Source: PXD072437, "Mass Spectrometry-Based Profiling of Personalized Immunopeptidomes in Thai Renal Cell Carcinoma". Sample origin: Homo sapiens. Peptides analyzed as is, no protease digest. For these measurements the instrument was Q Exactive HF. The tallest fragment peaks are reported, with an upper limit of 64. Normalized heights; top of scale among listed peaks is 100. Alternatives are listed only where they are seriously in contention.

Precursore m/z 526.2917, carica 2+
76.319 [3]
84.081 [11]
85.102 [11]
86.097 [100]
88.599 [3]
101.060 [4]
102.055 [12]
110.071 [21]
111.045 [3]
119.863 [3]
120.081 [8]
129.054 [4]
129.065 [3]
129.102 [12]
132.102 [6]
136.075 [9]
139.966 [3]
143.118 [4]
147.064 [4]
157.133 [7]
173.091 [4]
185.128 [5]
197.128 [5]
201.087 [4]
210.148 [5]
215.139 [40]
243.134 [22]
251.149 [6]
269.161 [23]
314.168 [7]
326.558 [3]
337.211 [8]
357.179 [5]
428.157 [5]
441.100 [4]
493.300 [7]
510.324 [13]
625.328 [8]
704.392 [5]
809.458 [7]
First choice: LEAIDQLHL
Confidence: 99%
Modifications: none; Molecular formula: C47H78N12O15; Precursor error: -2.0 ppm; Explained intensity: 66%; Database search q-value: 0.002; From protein: Alpha-actinin-4 (ACTN4, O43707); Protein positions: 523-531; Taxon: Homo sapiens
Annotation: imm(L/I) at 86.10; imm(E) at 102.06; imm(H) at 110.07; y1 at 132.10; internal AI-28 at 157.13; internal EA-28 at 173.09; internal AI at 185.13; internal EA at 201.09; a2 at 215.14; b2 at 243.13; y2-18 at 251.15; y2 at 269.16; b3 at 314.17; internal IDQ at 357.18; y5 at 625.33; y7 at 809.46